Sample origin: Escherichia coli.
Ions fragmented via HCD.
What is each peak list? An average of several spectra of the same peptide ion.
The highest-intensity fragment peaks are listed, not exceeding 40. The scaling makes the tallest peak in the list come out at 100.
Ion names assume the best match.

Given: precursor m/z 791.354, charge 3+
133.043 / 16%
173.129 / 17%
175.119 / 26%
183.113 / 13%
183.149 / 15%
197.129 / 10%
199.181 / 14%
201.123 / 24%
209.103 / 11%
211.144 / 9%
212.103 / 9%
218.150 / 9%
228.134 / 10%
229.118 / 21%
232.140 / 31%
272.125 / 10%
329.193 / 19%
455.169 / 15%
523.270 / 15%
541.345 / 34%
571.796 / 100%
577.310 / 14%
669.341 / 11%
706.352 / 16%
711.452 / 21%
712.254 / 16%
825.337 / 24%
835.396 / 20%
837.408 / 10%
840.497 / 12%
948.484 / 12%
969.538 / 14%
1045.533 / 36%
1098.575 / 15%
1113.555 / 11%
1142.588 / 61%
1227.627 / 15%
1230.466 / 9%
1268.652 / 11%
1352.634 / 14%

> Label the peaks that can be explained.
175.119 (y1 +R), 232.140 (y2 +G), 329.193 (y3 +P), 577.310 (y5 +FT), 706.352 (y6 +E), 835.396 (y7 +E), 948.484 (y8 +L), 1045.533 (y9 +P), 523.270 (y9²⁺), 1142.588 (y10 +P), 571.796 (y10²⁺), 712.254 (b6), 825.337 (b7 +I), 1230.466 (b11), 133.043 (a1), 183.149 (internal-PL-CO), 201.123 (internal-DI-CO), 209.103 (internal-HA), 211.144 (internal-PL), 229.118 (internal-DI), 455.169 (internal-HAMD)

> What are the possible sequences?
1. C(cam)PHAMDIC(cam)SSAPPLEEFTPGR (very strong, 99%)

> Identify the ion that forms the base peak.
m/z 571.796 is labelled y10²⁺, which refers to the last 10 residues (PPLEEFTPGR), charge 2+.

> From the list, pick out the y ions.
y1, y2, y3, y5, y6, y7, y8, y9 and y10.

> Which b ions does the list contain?
b6, b7 and b11.